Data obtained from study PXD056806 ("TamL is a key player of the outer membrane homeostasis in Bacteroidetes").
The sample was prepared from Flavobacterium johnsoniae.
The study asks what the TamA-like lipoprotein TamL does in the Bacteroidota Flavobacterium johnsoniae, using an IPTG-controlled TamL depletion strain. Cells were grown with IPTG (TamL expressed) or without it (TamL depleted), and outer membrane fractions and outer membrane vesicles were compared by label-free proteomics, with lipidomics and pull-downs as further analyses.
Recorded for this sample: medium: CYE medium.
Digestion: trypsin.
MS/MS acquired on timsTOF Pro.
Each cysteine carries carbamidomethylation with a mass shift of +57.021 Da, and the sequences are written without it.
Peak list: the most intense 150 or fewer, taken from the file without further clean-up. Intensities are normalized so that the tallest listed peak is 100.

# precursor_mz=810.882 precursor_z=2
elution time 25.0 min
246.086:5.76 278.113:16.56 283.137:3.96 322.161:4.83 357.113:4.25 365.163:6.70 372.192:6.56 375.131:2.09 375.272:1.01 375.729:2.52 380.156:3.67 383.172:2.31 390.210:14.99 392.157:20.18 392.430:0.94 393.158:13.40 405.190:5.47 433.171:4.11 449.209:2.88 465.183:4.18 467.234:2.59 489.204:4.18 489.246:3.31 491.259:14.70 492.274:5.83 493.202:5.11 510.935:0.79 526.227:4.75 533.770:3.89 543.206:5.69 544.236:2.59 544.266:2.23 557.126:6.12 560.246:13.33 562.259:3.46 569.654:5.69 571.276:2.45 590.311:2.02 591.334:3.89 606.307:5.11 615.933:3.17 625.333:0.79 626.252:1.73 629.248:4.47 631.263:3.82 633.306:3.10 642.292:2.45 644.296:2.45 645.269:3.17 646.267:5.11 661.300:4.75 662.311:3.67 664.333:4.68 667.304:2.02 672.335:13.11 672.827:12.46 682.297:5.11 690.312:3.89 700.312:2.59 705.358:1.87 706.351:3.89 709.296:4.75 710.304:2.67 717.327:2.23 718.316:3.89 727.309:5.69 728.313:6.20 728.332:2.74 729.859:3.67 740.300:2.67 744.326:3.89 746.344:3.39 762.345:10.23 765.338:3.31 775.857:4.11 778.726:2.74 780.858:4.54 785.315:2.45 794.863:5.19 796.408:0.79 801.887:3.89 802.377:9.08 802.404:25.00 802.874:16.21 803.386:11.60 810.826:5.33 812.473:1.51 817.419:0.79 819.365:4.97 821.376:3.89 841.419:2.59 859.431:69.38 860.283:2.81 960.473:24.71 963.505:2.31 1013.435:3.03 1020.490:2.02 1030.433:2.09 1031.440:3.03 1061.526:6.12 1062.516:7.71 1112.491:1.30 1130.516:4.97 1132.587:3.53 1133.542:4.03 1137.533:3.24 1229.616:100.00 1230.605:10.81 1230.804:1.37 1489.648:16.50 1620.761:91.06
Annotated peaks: {"390.210": "y4", "491.259": "y5", "705.358": "y7", "802.404": "y8", "859.431": "y9", "960.473": "y10", "1061.526": "y11", "1229.616": "y13", "672.335": "y14^2", "278.113": "b2", "392.157": "b3", "489.204": "b4", "560.246": "b5", "661.300": "b6", "762.345": "b7", "819.365": "b8", "1031.440": "b10", "1130.516": "b11", "841.419": "y9-H2O", "606.307": "y13-H2O^2", "375.131": "b3-NH3", "744.326": "b7-H2O", "1013.435": "b10-H2O", "1112.491": "b11-H2O", "801.887": "precursor-H2O^2", "802.377": "precursor-NH3^2", "1620.761": "precursor", "571.276": "int. PDVTTG", "802.874": "precursor-NH3^2 13C"}
Rank 1: YNNPATTGPDVTTGGR
Reliability: 99%
Calculated mass: 1619.7540 Da
Intensity explained: 59%
Bonds covered: 11 of 15
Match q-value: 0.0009
Specificity: one end was not made by the enzyme
Order taken from the database: Y1-N2, T13-R16